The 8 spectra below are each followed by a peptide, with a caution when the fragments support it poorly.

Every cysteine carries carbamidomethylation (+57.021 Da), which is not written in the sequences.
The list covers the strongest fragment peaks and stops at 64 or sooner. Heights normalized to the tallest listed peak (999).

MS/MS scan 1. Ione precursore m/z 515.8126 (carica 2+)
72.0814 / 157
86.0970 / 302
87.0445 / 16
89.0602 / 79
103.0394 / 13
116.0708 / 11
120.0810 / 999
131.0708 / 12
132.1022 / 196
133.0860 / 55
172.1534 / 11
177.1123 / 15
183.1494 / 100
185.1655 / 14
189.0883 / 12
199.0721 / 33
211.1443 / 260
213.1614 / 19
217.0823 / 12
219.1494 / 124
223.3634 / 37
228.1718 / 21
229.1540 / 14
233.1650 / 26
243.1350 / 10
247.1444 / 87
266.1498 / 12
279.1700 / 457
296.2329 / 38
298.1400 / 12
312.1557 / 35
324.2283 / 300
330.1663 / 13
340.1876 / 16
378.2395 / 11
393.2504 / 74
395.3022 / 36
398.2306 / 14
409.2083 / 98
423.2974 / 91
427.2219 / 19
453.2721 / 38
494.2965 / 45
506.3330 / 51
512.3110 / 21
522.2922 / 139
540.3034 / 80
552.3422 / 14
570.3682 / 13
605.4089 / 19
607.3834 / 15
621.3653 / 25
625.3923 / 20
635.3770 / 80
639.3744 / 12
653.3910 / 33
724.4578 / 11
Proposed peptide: ESLPLIVFL, probability 99%
Modifications: none
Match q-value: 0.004
Protein match: Small ribosomal subunit protein eS4B (RPS4B, P0CX36)
Measured neutral mass: 1029.611 Da
Ion assignments:
72.0814 / 157 <V immonium>
86.0970 / 302 <L/I immonium>
87.0445 / 16 <unassigned>
89.0602 / 79 <unassigned>
103.0394 / 13 <unassigned>
116.0708 / 11 <unassigned>
120.0810 / 999 <F immonium>
131.0708 / 12 <unassigned>
132.1022 / 196 <y1>
133.0860 / 55 <unassigned>
172.1534 / 11 <unassigned>
177.1123 / 15 <unassigned>
183.1494 / 100 <int. LP-CO>
185.1655 / 14 <int. IV-CO>
189.0883 / 12 <a2>
199.0721 / 33 <b2-H2O>
211.1443 / 260 <int. LP>
213.1614 / 19 <int. IV>
217.0823 / 12 <b2>
219.1494 / 124 <int. VF-CO>
223.3634 / 37 <unassigned>
228.1718 / 21 <unassigned>
229.1540 / 14 <unassigned>
233.1650 / 26 <unassigned>
243.1350 / 10 <unassigned>
247.1444 / 87 <int. VF>
266.1498 / 12 <unassigned>
279.1700 / 457 <y2>
296.2329 / 38 <unassigned>
298.1400 / 12 <unassigned>
312.1557 / 35 <b3-H2O>
324.2283 / 300 <int. LPL>
330.1663 / 13 <b3>
340.1876 / 16 <unassigned>
378.2395 / 11 <y3>
393.2504 / 74 <unassigned>
395.3022 / 36 <unassigned>
398.2306 / 14 <unassigned>
409.2083 / 98 <b4-H2O>
423.2974 / 91 <int. PLIV>
427.2219 / 19 <b4>
453.2721 / 38 <unassigned>
494.2965 / 45 <unassigned>
506.3330 / 51 <unassigned>
512.3110 / 21 <a5>
522.2922 / 139 <b5-H2O>
540.3034 / 80 <b5>
552.3422 / 14 <unassigned>
570.3682 / 13 <int. PLIVF>
605.4089 / 19 <unassigned>
607.3834 / 15 <unassigned>
621.3653 / 25 <unassigned>
625.3923 / 20 <a6>
635.3770 / 80 <b6-H2O>
639.3744 / 12 <unassigned>
653.3910 / 33 <b6>
724.4578 / 11 <unassigned>

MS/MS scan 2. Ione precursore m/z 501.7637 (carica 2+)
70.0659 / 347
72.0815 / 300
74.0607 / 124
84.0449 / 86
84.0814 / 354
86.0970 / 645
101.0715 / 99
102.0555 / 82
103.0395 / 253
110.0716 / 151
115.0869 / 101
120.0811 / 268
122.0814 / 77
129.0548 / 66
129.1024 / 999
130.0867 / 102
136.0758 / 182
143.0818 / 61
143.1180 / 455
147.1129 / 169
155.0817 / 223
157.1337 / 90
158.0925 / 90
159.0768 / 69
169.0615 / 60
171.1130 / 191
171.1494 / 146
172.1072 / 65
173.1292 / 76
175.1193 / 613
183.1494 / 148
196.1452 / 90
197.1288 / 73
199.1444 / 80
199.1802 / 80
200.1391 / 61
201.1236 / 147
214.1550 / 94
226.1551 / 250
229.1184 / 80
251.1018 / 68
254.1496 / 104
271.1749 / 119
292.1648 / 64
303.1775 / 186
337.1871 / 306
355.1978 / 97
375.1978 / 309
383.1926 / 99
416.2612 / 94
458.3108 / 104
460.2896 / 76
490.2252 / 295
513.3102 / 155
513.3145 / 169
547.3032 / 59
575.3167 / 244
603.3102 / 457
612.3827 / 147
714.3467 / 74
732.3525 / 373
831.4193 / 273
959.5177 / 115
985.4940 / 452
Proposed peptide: (carb)-KVELDAER, probability 90%
Modifications: carbamylation on the N-terminus
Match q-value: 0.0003
Protein match: Suppressor protein STM1 (STM1, P39015)
Measured neutral mass: 1001.513 Da
Ion assignments:
70.0659 / 347 <unassigned>
72.0815 / 300 <V immonium>
74.0607 / 124 <unassigned>
84.0449 / 86 <E-H2O immonium>
84.0814 / 354 <K-NH3 immonium>
86.0970 / 645 <L/I immonium>
101.0715 / 99 <unassigned>
102.0555 / 82 <E immonium>
103.0395 / 253 <unassigned>
110.0716 / 151 <unassigned>
115.0869 / 101 <unassigned>
120.0811 / 268 <unassigned>
122.0814 / 77 <unassigned>
129.0548 / 66 <unassigned>
129.1024 / 999 <unassigned>
130.0867 / 102 <unassigned>
136.0758 / 182 <unassigned>
143.0818 / 61 <unassigned>
143.1180 / 455 <unassigned>
147.1129 / 169 <unassigned>
155.0817 / 223 <unassigned>
157.1337 / 90 <unassigned>
158.0925 / 90 <y1-NH3>
159.0768 / 69 <unassigned>
169.0615 / 60 <unassigned>
171.1130 / 191 <unassigned>
171.1494 / 146 <unassigned>
172.1072 / 65 <b1>
173.1292 / 76 <unassigned>
175.1193 / 613 <y1>
183.1494 / 148 <unassigned>
196.1452 / 90 <unassigned>
197.1288 / 73 <unassigned>
199.1444 / 80 <unassigned>
199.1802 / 80 <unassigned>
200.1391 / 61 <unassigned>
201.1236 / 147 <unassigned>
214.1550 / 94 <unassigned>
226.1551 / 250 <unassigned>
229.1184 / 80 <unassigned>
251.1018 / 68 <unassigned>
254.1496 / 104 <b2-NH3>
271.1749 / 119 <b2>
292.1648 / 64 <unassigned>
303.1775 / 186 <unassigned>
337.1871 / 306 <unassigned>
355.1978 / 97 <unassigned>
375.1978 / 309 <y3>
383.1926 / 99 <b3-NH3>
416.2612 / 94 <unassigned>
458.3108 / 104 <unassigned>
460.2896 / 76 <unassigned>
490.2252 / 295 <y4>
513.3102 / 155 <unassigned>
513.3145 / 169 <unassigned>
547.3032 / 59 <unassigned>
575.3167 / 244 <unassigned>
603.3102 / 457 <y5>
612.3827 / 147 <unassigned>
714.3467 / 74 <y6-H2O>
732.3525 / 373 <y6>
831.4193 / 273 <y7>
959.5177 / 115 <unassigned>
985.4940 / 452 <unassigned>

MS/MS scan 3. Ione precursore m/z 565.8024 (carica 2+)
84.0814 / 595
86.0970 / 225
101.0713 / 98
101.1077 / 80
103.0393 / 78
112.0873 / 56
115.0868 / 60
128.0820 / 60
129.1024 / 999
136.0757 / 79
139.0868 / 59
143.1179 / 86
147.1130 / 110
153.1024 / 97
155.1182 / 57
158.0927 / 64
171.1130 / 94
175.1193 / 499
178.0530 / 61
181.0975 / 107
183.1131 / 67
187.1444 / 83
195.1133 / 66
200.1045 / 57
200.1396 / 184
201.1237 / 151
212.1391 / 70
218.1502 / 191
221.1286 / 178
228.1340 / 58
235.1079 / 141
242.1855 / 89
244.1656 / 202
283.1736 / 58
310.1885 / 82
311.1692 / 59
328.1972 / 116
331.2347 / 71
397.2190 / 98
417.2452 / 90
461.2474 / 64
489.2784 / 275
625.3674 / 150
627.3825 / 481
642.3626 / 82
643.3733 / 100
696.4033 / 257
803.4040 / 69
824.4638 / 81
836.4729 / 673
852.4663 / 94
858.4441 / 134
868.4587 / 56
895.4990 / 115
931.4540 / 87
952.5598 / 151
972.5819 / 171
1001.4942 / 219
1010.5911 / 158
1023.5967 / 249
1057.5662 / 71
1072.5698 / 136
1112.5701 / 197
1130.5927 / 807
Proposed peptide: KAQCP(ox)IIER, probability 75%; or none of these, probability 25%
Measured neutral mass: 1129.590 Da
Ion assignments:
84.0814 / 595 <K-NH3 immonium>
86.0970 / 225 <L/I immonium>
101.0713 / 98 <Q immonium>
101.1077 / 80 <a1>
103.0393 / 78 <unassigned>
112.0873 / 56 <R-NH3 immonium>
115.0868 / 60 <unassigned>
128.0820 / 60 <unassigned>
129.1024 / 999 <unassigned>
136.0757 / 79 <unassigned>
139.0868 / 59 <unassigned>
143.1179 / 86 <unassigned>
147.1130 / 110 <unassigned>
153.1024 / 97 <unassigned>
155.1182 / 57 <unassigned>
158.0927 / 64 <y1-NH3>
171.1130 / 94 <unassigned>
175.1193 / 499 <y1>
178.0530 / 61 <unassigned>
181.0975 / 107 <unassigned>
183.1131 / 67 <b2-NH3>
187.1444 / 83 <unassigned>
195.1133 / 66 <unassigned>
200.1045 / 57 <unassigned>
200.1396 / 184 <b2>
201.1237 / 151 <unassigned>
212.1391 / 70 <unassigned>
218.1502 / 191 <unassigned>
221.1286 / 178 <unassigned>
228.1340 / 58 <unassigned>
235.1079 / 141 <unassigned>
242.1855 / 89 <unassigned>
244.1656 / 202 <unassigned>
283.1736 / 58 <unassigned>
310.1885 / 82 <b3-H2O>
311.1692 / 59 <b3-NH3>
328.1972 / 116 <b3>
331.2347 / 71 <unassigned>
397.2190 / 98 <unassigned>
417.2452 / 90 <y3>
461.2474 / 64 <unassigned>
489.2784 / 275 <unassigned>
625.3674 / 150 <y5-H2O>
627.3825 / 481 <unassigned>
642.3626 / 82 <unassigned>
643.3733 / 100 <y5>
696.4033 / 257 <unassigned>
803.4040 / 69 <y6>
824.4638 / 81 <unassigned>
836.4729 / 673 <unassigned>
852.4663 / 94 <unassigned>
858.4441 / 134 <unassigned>
868.4587 / 56 <unassigned>
895.4990 / 115 <unassigned>
931.4540 / 87 <y7>
952.5598 / 151 <unassigned>
972.5819 / 171 <unassigned>
1001.4942 / 219 <unassigned>
1010.5911 / 158 <unassigned>
1023.5967 / 249 <unassigned>
1057.5662 / 71 <unassigned>
1072.5698 / 136 <unassigned>
1112.5701 / 197 <unassigned>
1130.5927 / 807 <prec>

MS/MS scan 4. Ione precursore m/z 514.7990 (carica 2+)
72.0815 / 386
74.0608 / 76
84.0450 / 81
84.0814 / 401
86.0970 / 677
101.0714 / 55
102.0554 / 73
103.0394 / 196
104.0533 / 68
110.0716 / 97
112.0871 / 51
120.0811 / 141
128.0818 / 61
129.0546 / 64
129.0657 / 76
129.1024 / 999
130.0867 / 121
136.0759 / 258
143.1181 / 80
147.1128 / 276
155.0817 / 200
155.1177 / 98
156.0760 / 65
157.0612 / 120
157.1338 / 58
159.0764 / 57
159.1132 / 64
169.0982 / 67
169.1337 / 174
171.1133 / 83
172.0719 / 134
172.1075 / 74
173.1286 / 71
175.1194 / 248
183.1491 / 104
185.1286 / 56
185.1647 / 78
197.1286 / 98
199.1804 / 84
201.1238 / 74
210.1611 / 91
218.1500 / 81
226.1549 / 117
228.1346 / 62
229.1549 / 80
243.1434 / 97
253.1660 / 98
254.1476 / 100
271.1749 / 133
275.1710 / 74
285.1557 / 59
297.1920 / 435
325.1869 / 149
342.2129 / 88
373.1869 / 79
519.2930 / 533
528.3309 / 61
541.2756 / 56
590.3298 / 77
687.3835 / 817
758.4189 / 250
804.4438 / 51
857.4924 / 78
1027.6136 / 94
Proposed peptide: (carb)-KVAPAPFGAK, probability 90%
Modifications: carbamylation on the N-terminus
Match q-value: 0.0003
Measured neutral mass: 1027.583 Da
Ion assignments:
72.0815 / 386 <V immonium>
74.0608 / 76 <unassigned>
84.0450 / 81 <unassigned>
84.0814 / 401 <K-NH3 immonium>
86.0970 / 677 <unassigned>
101.0714 / 55 <unassigned>
102.0554 / 73 <unassigned>
103.0394 / 196 <unassigned>
104.0533 / 68 <unassigned>
110.0716 / 97 <unassigned>
112.0871 / 51 <unassigned>
120.0811 / 141 <F immonium>
128.0818 / 61 <unassigned>
129.0546 / 64 <unassigned>
129.0657 / 76 <unassigned>
129.1024 / 999 <y1-H2O>
130.0867 / 121 <y1-NH3>
136.0759 / 258 <unassigned>
143.1181 / 80 <unassigned>
147.1128 / 276 <y1>
155.0817 / 200 <unassigned>
155.1177 / 98 <unassigned>
156.0760 / 65 <unassigned>
157.0612 / 120 <unassigned>
157.1338 / 58 <unassigned>
159.0764 / 57 <unassigned>
159.1132 / 64 <unassigned>
169.0982 / 67 <unassigned>
169.1337 / 174 <unassigned>
171.1133 / 83 <unassigned>
172.0719 / 134 <unassigned>
172.1075 / 74 <b1>
173.1286 / 71 <unassigned>
175.1194 / 248 <unassigned>
183.1491 / 104 <unassigned>
185.1286 / 56 <unassigned>
185.1647 / 78 <unassigned>
197.1286 / 98 <unassigned>
199.1804 / 84 <unassigned>
201.1238 / 74 <y2-NH3>
210.1611 / 91 <unassigned>
218.1500 / 81 <y2>
226.1549 / 117 <unassigned>
228.1346 / 62 <unassigned>
229.1549 / 80 <unassigned>
243.1434 / 97 <unassigned>
253.1660 / 98 <b2-H2O>
254.1476 / 100 <b2-NH3>
271.1749 / 133 <b2>
275.1710 / 74 <y3>
285.1557 / 59 <unassigned>
297.1920 / 435 <unassigned>
325.1869 / 149 <b3-NH3>
342.2129 / 88 <b3>
373.1869 / 79 <int. APFG>
519.2930 / 533 <y5>
528.3309 / 61 <unassigned>
541.2756 / 56 <int. PAPFGA>
590.3298 / 77 <y6>
687.3835 / 817 <y7>
758.4189 / 250 <y8>
804.4438 / 51 <unassigned>
857.4924 / 78 <y9>
1027.6136 / 94 <unassigned>

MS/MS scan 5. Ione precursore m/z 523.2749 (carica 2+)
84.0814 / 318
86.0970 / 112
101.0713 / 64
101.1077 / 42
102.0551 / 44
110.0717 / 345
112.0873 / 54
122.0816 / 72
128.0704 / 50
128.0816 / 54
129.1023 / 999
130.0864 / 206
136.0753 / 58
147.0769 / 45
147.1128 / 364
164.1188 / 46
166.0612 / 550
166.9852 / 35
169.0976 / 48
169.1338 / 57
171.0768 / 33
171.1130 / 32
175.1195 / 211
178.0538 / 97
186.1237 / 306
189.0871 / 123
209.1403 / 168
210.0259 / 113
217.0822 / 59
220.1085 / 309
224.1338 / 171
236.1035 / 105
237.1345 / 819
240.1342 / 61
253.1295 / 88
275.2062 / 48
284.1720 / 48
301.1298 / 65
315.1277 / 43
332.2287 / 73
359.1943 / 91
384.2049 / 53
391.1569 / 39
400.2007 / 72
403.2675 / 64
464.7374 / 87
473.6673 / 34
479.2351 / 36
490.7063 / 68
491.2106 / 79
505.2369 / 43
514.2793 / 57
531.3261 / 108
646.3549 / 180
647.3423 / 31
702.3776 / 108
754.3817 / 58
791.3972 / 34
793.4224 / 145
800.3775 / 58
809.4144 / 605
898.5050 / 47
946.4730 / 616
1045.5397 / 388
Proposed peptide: none found
Measured neutral mass: 1044.535 Da

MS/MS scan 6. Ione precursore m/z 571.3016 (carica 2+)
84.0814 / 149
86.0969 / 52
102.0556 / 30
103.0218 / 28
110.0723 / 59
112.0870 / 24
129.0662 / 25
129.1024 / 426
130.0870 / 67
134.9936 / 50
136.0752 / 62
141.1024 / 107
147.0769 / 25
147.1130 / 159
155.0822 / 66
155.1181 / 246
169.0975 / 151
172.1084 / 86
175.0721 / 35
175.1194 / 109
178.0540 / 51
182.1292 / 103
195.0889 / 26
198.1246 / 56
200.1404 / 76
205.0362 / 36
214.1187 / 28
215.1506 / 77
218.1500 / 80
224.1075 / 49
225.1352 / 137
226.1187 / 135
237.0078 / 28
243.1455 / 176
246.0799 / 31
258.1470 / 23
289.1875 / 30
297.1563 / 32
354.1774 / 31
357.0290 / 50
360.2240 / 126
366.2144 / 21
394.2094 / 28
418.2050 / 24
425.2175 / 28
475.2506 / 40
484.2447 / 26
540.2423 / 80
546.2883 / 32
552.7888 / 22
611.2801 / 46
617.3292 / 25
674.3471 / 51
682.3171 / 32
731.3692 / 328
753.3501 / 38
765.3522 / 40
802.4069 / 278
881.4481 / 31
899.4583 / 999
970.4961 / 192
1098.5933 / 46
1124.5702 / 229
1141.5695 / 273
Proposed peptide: (carb)-KAPAGGAADAAAK, probability 90%
Modifications: carbamylation on the N-terminus
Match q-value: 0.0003
Protein match: tRNA-aminoacylation cofactor ARC1 (ARC1, P46672)
Measured neutral mass: 1140.589 Da
Ion assignments:
84.0814 / 149 <K-NH3 immonium>
86.0969 / 52 <unassigned>
102.0556 / 30 <unassigned>
103.0218 / 28 <unassigned>
110.0723 / 59 <unassigned>
112.0870 / 24 <unassigned>
129.0662 / 25 <int. AG>
129.1024 / 426 <y1-H2O>
130.0870 / 67 <y1-NH3>
134.9936 / 50 <unassigned>
136.0752 / 62 <unassigned>
141.1024 / 107 <int. AP-CO>
147.0769 / 25 <unassigned>
147.1130 / 159 <y1>
155.0822 / 66 <unassigned>
155.1181 / 246 <unassigned>
169.0975 / 151 <int. AP>
172.1084 / 86 <b1>
175.0721 / 35 <unassigned>
175.1194 / 109 <unassigned>
178.0540 / 51 <unassigned>
182.1292 / 103 <unassigned>
195.0889 / 26 <unassigned>
198.1246 / 56 <unassigned>
200.1404 / 76 <y2-H2O>
205.0362 / 36 <unassigned>
214.1187 / 28 <int. AAA>
215.1506 / 77 <a2>
218.1500 / 80 <y2>
224.1075 / 49 <unassigned>
225.1352 / 137 <b2-H2O>
226.1187 / 135 <b2-NH3>
237.0078 / 28 <unassigned>
243.1455 / 176 <b2>
246.0799 / 31 <unassigned>
258.1470 / 23 <unassigned>
289.1875 / 30 <y3>
297.1563 / 32 <int. APAG>
354.1774 / 31 <int. PAGGA>
357.0290 / 50 <unassigned>
360.2240 / 126 <y4>
366.2144 / 21 <unassigned>
394.2094 / 28 <b4-NH3>
418.2050 / 24 <b10-H2O++>
425.2175 / 28 <int. PAGGAA>
475.2506 / 40 <y5>
484.2447 / 26 <unassigned>
540.2423 / 80 <unassigned>
546.2883 / 32 <y6>
552.7888 / 22 <unassigned>
611.2801 / 46 <unassigned>
617.3292 / 25 <y7>
674.3471 / 51 <y8>
682.3171 / 32 <unassigned>
731.3692 / 328 <y9>
753.3501 / 38 <unassigned>
765.3522 / 40 <b9-NH3>
802.4069 / 278 <y10>
881.4481 / 31 <y11-H2O>
899.4583 / 999 <y11>
970.4961 / 192 <y12>
1098.5933 / 46 <unassigned>
1124.5702 / 229 <unassigned>
1141.5695 / 273 <unassigned>

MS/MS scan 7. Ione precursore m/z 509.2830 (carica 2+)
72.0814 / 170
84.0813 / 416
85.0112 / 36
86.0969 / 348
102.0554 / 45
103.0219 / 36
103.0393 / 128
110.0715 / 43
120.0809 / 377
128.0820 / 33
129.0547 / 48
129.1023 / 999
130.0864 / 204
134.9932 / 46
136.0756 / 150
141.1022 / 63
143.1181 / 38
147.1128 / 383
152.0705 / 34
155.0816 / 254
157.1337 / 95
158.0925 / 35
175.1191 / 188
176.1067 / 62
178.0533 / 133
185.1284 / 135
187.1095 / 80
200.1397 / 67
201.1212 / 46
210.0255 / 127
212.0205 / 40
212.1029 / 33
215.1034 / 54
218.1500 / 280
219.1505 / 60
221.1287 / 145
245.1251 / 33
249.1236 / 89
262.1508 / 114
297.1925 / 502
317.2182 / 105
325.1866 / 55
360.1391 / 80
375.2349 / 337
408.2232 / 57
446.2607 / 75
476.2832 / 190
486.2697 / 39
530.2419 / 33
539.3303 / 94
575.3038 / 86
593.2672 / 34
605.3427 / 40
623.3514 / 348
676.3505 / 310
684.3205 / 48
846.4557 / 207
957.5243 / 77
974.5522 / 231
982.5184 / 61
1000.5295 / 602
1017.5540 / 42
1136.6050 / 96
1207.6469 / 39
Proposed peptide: (carb)-KGITEEVAK, probability 90%
Modifications: carbamylation on the N-terminus
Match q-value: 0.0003
Measured neutral mass: 1016.551 Da
Ion assignments:
72.0814 / 170 <V immonium>
84.0813 / 416 <K-NH3 immonium>
85.0112 / 36 <unassigned>
86.0969 / 348 <L/I immonium>
102.0554 / 45 <E immonium>
103.0219 / 36 <unassigned>
103.0393 / 128 <unassigned>
110.0715 / 43 <unassigned>
120.0809 / 377 <unassigned>
128.0820 / 33 <unassigned>
129.0547 / 48 <unassigned>
129.1023 / 999 <y1-H2O>
130.0864 / 204 <y1-NH3>
134.9932 / 46 <unassigned>
136.0756 / 150 <unassigned>
141.1022 / 63 <unassigned>
143.1181 / 38 <unassigned>
147.1128 / 383 <y1>
152.0705 / 34 <unassigned>
155.0816 / 254 <unassigned>
157.1337 / 95 <unassigned>
158.0925 / 35 <unassigned>
175.1191 / 188 <unassigned>
176.1067 / 62 <unassigned>
178.0533 / 133 <unassigned>
185.1284 / 135 <unassigned>
187.1095 / 80 <unassigned>
200.1397 / 67 <y2-H2O>
201.1212 / 46 <y2-NH3>
210.0255 / 127 <unassigned>
212.0205 / 40 <unassigned>
212.1029 / 33 <b2-NH3>
215.1034 / 54 <unassigned>
218.1500 / 280 <y2>
219.1505 / 60 <unassigned>
221.1287 / 145 <unassigned>
245.1251 / 33 <unassigned>
249.1236 / 89 <unassigned>
262.1508 / 114 <unassigned>
297.1925 / 502 <unassigned>
317.2182 / 105 <y3>
325.1866 / 55 <b3-NH3>
360.1391 / 80 <int. TEE>
375.2349 / 337 <unassigned>
408.2232 / 57 <unassigned>
446.2607 / 75 <y4>
476.2832 / 190 <unassigned>
486.2697 / 39 <unassigned>
530.2419 / 33 <unassigned>
539.3303 / 94 <unassigned>
575.3038 / 86 <y5>
593.2672 / 34 <unassigned>
605.3427 / 40 <unassigned>
623.3514 / 348 <unassigned>
676.3505 / 310 <y6>
684.3205 / 48 <b6-NH3>
846.4557 / 207 <y8>
957.5243 / 77 <unassigned>
974.5522 / 231 <unassigned>
982.5184 / 61 <unassigned>
1000.5295 / 602 <unassigned>
1017.5540 / 42 <prec>
1136.6050 / 96 <unassigned>
1207.6469 / 39 <unassigned>

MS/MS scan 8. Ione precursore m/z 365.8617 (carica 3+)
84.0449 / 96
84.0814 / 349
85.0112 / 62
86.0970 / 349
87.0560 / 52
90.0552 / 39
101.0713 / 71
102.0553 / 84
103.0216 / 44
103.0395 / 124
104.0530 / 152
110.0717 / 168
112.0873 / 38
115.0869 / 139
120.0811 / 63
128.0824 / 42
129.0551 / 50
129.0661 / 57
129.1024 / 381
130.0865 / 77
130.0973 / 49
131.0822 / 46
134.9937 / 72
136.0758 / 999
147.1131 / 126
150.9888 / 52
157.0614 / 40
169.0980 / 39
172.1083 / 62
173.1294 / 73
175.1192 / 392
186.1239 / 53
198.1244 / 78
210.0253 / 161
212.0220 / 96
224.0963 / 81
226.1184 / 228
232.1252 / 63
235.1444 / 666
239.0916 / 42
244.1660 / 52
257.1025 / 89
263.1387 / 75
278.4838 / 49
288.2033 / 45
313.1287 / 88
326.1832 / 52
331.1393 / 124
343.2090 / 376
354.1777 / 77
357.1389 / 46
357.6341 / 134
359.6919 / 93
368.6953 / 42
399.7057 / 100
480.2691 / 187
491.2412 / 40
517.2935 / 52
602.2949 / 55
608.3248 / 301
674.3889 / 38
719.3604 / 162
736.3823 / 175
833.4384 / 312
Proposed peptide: YVPQQHPAR, probability 99%
Modifications: none
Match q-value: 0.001
Protein match: Phenylalanine--tRNA ligase alpha subunit (FRS2, P15625)
Measured neutral mass: 1094.563 Da
Ion assignments:
84.0449 / 96 <Q-NH3 immonium>
84.0814 / 349 <unassigned>
85.0112 / 62 <unassigned>
86.0970 / 349 <unassigned>
87.0560 / 52 <unassigned>
90.0552 / 39 <unassigned>
101.0713 / 71 <Q immonium>
102.0553 / 84 <unassigned>
103.0216 / 44 <unassigned>
103.0395 / 124 <unassigned>
104.0530 / 152 <unassigned>
110.0717 / 168 <H immonium>
112.0873 / 38 <R-NH3 immonium>
115.0869 / 139 <unassigned>
120.0811 / 63 <unassigned>
128.0824 / 42 <unassigned>
129.0551 / 50 <unassigned>
129.0661 / 57 <unassigned>
129.1024 / 381 <unassigned>
130.0865 / 77 <unassigned>
130.0973 / 49 <unassigned>
131.0822 / 46 <unassigned>
134.9937 / 72 <unassigned>
136.0758 / 999 <Y immonium>
147.1131 / 126 <unassigned>
150.9888 / 52 <unassigned>
157.0614 / 40 <unassigned>
169.0980 / 39 <int. PA>
172.1083 / 62 <y3++>
173.1294 / 73 <unassigned>
175.1192 / 392 <y1>
186.1239 / 53 <unassigned>
198.1244 / 78 <int. PQ-CO>
210.0253 / 161 <unassigned>
212.0220 / 96 <unassigned>
224.0963 / 81 <unassigned>
226.1184 / 228 <int. PQ>
232.1252 / 63 <y4-NH3++>
235.1444 / 666 <a2>
239.0916 / 42 <unassigned>
244.1660 / 52 <unassigned>
257.1025 / 89 <unassigned>
263.1387 / 75 <b2>
278.4838 / 49 <y7+++>
288.2033 / 45 <unassigned>
313.1287 / 88 <unassigned>
326.1832 / 52 <y3-NH3>
331.1393 / 124 <unassigned>
343.2090 / 376 <y3>
354.1777 / 77 <int. PQQ>
357.1389 / 46 <unassigned>
357.6341 / 134 <unassigned>
359.6919 / 93 <unassigned>
368.6953 / 42 <y6++>
399.7057 / 100 <unassigned>
480.2691 / 187 <y4>
491.2412 / 40 <unassigned>
517.2935 / 52 <unassigned>
602.2949 / 55 <unassigned>
608.3248 / 301 <y5>
674.3889 / 38 <unassigned>
719.3604 / 162 <y6-NH3>
736.3823 / 175 <y6>
833.4384 / 312 <y7>

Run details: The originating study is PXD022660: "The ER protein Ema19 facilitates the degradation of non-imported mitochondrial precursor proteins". Species in the dataset: Chlamydomonas reinhardtii and Saccharomyces cerevisiae. Digested with trypsin. Instrument of acquisition: Q Exactive HF. Fragment peaks have been charge-reduced to 1+ wherever their charge could be determined.